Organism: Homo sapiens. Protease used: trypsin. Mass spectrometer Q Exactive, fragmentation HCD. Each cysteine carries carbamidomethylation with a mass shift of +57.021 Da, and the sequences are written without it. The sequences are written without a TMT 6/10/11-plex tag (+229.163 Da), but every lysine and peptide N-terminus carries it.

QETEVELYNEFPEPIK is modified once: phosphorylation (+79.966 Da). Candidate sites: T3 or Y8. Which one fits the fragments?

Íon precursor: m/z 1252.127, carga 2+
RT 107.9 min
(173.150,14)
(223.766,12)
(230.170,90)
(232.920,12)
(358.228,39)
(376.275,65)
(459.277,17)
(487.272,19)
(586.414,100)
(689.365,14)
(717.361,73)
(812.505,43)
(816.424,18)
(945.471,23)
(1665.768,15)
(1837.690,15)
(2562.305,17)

ion(s): b4 at 717.361, b5 at 816.424 and b6 at 945.471 | fits: Y8 | does not fit: T3. The peptide is QETEVELY[Phospho]NEFPEPIK, with the modification on Y8.

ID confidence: firm
Marked peaks: 230.170 (whole tag) | 358.228 (b1) | 376.275 (y1) | 459.277 (a2) | 487.272 (b2) | 586.414 (y3) | 689.365 (a4) | 717.361 (b4) | 812.505 (y5) | 816.424 (b5) | 945.471 (b6)